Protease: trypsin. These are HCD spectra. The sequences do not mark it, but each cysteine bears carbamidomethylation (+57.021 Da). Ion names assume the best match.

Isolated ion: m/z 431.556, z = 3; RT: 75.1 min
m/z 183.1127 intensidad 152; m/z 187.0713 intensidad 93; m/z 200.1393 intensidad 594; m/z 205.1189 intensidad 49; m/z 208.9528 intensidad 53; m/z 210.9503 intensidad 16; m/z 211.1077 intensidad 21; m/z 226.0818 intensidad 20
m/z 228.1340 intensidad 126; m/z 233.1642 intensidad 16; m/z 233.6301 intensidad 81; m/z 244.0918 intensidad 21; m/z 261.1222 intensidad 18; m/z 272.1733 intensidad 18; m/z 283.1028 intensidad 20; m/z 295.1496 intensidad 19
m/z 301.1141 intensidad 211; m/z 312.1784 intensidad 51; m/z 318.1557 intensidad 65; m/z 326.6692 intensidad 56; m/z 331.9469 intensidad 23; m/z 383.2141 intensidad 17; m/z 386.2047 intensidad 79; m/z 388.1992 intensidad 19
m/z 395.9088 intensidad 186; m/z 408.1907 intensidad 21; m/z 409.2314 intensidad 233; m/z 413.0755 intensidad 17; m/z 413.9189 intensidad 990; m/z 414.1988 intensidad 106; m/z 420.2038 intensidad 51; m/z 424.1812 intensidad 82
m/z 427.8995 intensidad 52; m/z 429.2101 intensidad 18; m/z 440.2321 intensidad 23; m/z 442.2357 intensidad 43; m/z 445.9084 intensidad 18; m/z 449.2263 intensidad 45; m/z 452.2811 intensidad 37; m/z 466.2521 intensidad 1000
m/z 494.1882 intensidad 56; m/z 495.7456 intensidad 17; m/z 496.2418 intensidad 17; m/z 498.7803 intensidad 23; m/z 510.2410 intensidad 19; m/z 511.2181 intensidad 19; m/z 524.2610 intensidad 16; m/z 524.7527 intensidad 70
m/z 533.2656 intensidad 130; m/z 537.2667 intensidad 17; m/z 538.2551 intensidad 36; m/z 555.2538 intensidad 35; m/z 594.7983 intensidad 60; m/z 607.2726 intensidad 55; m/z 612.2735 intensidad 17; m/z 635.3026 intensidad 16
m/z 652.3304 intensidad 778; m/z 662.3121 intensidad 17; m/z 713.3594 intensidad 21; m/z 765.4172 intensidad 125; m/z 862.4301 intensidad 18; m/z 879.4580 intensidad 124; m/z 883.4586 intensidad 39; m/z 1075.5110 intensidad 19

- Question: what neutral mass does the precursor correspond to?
  The neutral mass is 1291.646 Da, from (m/z − 1.00728) × 3.

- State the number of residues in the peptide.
  11 residues in total.

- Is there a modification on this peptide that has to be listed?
  Yes. Mods: deamidation on Q4.

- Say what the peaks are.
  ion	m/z
internal GQ[+0.9840]	187.0713
a2	200.1393
y3++	205.1189
b2-NH3	211.1077
b2	228.1340
y4++	233.6301
internal Q[+0.9840]N	244.0918
y2-NH3	295.1496
internal GQ[+0.9840]N	301.1141
y2	312.1784
y5-NH3++	318.1557
y5++	326.6692
y6++	383.2141
a4	386.2047
y3	409.2314
b4	414.1988
y7++	440.2321
y4-NH3	449.2263
y4	466.2521
y8-NH3++	496.2418
b5-NH3	511.2181
y9-NH3++	524.7527
y9++	533.2656
y5-NH3	635.3026
y5	652.3304
y6	765.4172
y7-NH3	862.4301
y7	879.4580

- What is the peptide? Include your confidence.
  NLGQ[+0.9840]NLWGPHR
P(correct): 99%
Close rivals: none found

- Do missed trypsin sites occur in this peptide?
  It has none.